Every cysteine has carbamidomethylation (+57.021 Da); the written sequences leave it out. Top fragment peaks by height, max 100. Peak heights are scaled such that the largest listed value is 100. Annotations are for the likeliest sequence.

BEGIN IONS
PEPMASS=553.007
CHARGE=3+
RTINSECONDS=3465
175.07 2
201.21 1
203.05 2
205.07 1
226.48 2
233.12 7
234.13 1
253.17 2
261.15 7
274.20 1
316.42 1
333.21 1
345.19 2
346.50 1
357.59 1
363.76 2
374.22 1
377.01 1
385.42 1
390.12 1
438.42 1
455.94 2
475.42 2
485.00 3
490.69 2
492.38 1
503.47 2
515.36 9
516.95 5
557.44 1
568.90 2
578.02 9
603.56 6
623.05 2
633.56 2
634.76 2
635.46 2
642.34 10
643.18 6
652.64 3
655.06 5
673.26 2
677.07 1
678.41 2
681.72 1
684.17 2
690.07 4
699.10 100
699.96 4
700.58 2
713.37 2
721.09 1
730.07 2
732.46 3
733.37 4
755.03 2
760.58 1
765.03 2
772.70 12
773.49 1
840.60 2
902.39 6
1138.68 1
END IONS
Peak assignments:
578.02,y(10)++
642.34,y(11)++
699.10,y(12)++
772.70,y(13)++
515.36,y(13)+++
261.15,b(2)
503.47,b(4)
568.90,y(10)-H2O++
690.07,y(12)-H2O++
233.12,a(2)
Interpretation: LFLEPTRKDIALLK
ID confidence: 0.99
Mods: none; Calculated mass: 1655.9974 Da; Matched intensity: 59%; Backbone bonds with an ion: 4 of 13; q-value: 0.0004; Protein match: Plasminogen (PLG, P00747); Protein's organism: Homo sapiens; Neutral mass: 1655.999 Da; Order not fixed by the main ion series: P5-K14

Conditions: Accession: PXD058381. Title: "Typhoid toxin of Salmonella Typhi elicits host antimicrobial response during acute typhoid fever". The sample was prepared from Homo sapiens. Sample details: material: blood plasma, immunodepleted of 14 abundant proteins. The enzyme used for digestion was trypsin. Instrument = LTQ Orbitrap Elite; fragmentation = CID. Fragments were measured at unit resolution, so match them within 0.5 m/z.